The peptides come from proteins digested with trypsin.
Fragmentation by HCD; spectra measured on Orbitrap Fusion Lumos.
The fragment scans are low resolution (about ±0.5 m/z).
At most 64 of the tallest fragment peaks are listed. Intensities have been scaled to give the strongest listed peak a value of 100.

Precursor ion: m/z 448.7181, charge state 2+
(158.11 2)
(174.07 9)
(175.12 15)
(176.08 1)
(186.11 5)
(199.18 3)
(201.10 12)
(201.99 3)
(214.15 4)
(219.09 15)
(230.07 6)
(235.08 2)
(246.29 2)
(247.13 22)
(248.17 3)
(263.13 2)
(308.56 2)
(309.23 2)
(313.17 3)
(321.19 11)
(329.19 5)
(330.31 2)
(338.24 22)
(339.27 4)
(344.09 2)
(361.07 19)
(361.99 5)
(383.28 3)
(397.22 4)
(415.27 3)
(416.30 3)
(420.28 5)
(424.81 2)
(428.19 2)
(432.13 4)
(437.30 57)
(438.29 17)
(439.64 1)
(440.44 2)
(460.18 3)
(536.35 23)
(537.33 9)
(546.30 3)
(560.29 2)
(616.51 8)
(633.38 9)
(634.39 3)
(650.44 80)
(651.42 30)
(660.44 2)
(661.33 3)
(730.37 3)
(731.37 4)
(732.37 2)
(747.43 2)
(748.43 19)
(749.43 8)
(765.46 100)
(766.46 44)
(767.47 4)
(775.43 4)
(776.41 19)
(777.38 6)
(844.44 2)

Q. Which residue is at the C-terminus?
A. R, that is, arginine.

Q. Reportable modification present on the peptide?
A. No.

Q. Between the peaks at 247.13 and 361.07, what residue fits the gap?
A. The two peaks differ by 113.94; this matches asparagine (N), residue mass 114.04.

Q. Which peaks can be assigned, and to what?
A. [(175.12, "y1+"), (219.09, "a2+"), (247.13, "b2+"), (321.19, "y2-NH3+"), (338.24, "y2+"), (344.09, "b3-NH3+"), (361.07, "b3+"), (361.99, "b3+ 13C"), (383.28, "y6++"), (420.28, "y3-NH3+"), (437.30, "y3+"), (438.29, "y3+ 13C"), (460.18, "b4+"), (536.35, "y4+"), (537.33, "y4+ 13C"), (633.38, "y5-NH3+"), (634.39, "y5-NH3+ 13C"), (650.44, "y5+"), (651.42, "y5+ 13C"), (747.43, "y6-H2O+"), (748.43, "y6-NH3+"), (749.43, "y6-NH3+ 13C"), (765.46, "y6+"), (766.46, "y6+ 13C")]

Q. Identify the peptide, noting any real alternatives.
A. MDNVVYR (confident)